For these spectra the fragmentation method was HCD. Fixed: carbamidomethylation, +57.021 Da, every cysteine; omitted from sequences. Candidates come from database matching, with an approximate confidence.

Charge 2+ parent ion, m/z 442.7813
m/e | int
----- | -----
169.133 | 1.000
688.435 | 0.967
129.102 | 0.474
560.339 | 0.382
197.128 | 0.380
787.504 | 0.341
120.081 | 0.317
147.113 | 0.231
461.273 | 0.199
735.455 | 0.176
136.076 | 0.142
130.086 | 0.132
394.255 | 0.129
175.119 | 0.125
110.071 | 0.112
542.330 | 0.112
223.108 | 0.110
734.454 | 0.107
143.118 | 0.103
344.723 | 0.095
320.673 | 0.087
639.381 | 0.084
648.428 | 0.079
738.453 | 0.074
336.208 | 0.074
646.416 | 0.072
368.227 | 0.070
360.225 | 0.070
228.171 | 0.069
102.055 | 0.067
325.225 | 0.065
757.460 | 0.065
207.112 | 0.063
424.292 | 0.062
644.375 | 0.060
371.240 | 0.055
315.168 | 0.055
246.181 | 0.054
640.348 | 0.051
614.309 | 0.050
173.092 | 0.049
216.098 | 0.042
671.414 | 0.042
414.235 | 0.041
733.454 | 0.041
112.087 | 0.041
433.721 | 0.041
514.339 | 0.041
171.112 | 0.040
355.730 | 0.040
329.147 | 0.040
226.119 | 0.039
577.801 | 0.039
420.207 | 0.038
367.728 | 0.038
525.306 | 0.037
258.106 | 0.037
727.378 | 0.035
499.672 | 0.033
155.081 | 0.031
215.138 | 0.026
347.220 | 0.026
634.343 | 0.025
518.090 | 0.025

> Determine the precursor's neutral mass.
883.548 Da [(m/z − 1.00728) × 2].

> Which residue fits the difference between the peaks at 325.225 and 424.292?
Gap of 99.067 observed, consistent with residue mass 99.068 for valine (V).

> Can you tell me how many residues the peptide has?
Residue count: 8.

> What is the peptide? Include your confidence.
PVKVTNVK (prob. 99%)

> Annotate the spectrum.
y1-H2O at 129.10; y1-NH3 at 130.09; y1 at 147.11; a2 at 169.13; b2 at 197.13; internal TN at 216.10; y2-H2O at 228.17; y2 at 246.18; internal VTN at 315.17; b3 at 325.23; y6-NH3++ at 336.21; y6++ at 344.72; y3 at 360.23; y7++ at 394.26; internal VTNV at 414.24; b4 at 424.29; y4 at 461.27; y5-H2O at 542.33; y5 at 560.34; b6 at 639.38; y6-NH3 at 671.41; y6 at 688.44; b7 at 738.45; y7 at 787.50

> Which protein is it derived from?
Argininosuccinate synthase (ASS1, P00966), residues 232 to 239.

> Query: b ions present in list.
b2, b3, b4, b6 and b7.